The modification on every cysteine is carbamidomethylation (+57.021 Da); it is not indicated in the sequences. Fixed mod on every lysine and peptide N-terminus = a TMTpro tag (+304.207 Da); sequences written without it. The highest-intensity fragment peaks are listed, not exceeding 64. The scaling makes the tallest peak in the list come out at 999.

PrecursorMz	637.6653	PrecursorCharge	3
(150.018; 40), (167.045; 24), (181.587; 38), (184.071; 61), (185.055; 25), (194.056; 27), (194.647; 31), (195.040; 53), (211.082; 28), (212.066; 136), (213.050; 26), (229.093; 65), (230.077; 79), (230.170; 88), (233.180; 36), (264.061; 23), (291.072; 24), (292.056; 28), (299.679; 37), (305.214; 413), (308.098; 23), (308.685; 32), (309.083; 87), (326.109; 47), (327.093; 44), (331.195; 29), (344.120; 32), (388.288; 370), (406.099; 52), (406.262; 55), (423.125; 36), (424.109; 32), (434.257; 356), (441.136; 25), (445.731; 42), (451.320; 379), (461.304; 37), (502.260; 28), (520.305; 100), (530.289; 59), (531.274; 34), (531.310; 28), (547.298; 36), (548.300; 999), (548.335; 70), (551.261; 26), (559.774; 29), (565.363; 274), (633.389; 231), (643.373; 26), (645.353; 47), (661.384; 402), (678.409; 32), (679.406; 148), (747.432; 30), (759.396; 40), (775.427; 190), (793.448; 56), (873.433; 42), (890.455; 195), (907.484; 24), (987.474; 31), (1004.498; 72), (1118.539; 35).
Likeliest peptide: ENINDNNNNNK
Reliability: 99%
Not ruled out: none
Mods: only the fixed ones
Theoretical neutral mass: 1909.9739 Da
Precursor error: +0.1 ppm
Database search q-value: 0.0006
From protein: glutamine--tRNA ligase (PF3D7_1331700, Q8IE10)
Taxon: Plasmodium falciparum
Ion assignments: 229.09 -> internal NN | 230.08 -> internal ND | 305.21 -> whole tag | 344.12 -> internal NDN | 406.26 -> a1 | 434.26 -> b1 | 451.32 -> y1 | 520.31 -> a2 | 530.29 -> b2-H2O | 531.27 -> b2-NH3 | 548.30 -> b2 | 548.34 -> y2-NH3 | 559.77 -> y7-H2O^2 | 565.36 -> y2 | 633.39 -> a3 | 643.37 -> b3-H2O | 661.38 -> b3 | 679.41 -> y3 | 747.43 -> a4 | 775.43 -> b4 | 793.45 -> y4 | 873.43 -> b5-NH3 | 890.46 -> b5 | 907.48 -> y5 | 987.47 -> b6-NH3 | 1004.50 -> b6 | 1118.54 -> b7

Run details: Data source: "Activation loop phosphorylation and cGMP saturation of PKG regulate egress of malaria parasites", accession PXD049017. Taxonomy: Plasmodium falciparum 3D7. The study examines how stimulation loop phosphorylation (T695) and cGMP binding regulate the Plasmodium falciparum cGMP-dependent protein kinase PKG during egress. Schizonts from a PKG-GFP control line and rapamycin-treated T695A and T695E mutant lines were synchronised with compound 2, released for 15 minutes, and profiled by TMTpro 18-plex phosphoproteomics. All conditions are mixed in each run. Protein cleavage by trypsin. Mass spectrometer: Orbitrap Eclipse. Fragmentation method: HCD.